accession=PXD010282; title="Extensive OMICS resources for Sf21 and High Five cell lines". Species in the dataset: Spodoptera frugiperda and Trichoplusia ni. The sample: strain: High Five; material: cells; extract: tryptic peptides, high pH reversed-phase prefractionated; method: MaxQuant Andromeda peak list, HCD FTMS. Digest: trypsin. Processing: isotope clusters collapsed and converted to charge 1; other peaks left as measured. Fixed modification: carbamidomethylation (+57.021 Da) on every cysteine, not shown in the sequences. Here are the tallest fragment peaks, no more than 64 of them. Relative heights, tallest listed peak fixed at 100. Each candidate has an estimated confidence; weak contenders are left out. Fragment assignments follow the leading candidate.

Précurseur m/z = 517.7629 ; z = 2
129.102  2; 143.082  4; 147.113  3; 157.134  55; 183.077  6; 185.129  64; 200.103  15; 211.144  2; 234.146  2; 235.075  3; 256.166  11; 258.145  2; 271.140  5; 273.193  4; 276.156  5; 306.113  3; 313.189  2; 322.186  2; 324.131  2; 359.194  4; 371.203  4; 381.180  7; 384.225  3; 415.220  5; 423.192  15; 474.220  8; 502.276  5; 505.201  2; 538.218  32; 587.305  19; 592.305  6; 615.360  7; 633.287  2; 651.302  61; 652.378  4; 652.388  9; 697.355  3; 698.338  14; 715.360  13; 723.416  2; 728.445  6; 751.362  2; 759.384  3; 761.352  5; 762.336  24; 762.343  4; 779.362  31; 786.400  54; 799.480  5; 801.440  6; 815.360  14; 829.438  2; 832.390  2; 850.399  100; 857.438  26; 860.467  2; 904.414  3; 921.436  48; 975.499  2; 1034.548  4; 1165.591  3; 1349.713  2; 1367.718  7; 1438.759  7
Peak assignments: y1+ (147.113) | y2+ (276.156) | y3+ (423.192) | y4+ (538.218) | y5+ (651.302) | y6+ (779.362) | y7+ (850.399) | y8+ (921.436) | b2+ (185.129) | b3+ (256.166) | b4+ (384.225) | y1-H2O+ (129.102) | y2-H2O+ (258.145) | y3-CH4SO+ (359.194) | y4-CH4SO+ (474.220) | y5-CH4SO+ (587.305) | y5-H2O+ (633.287) | y6-CH4SO+ (715.360) | y6-H2O+ (761.352) | y6-NH3+ (762.336) | y6-H2O++ (381.180) | y7-CH4SO+ (786.400) | y7-H2O+ (832.390) | y8-CH4SO+ (857.438) | y8-NH3+ (904.414) | a2+ (157.134) | internal-AA (143.082) | internal-AQ (200.103) | internal-AAQ (271.140) | internal-AQL (313.189)
Candidate sequences:
1) LAAQLDM[Oxidation]EK, probability 0.99
Mods: oxidation on M7
Chemical formula: C43H75N11O16S
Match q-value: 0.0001
Protein match: Transaldolase (LOC113508324, A0A7E5X3X2)
Measured neutral mass: 1033.511 Da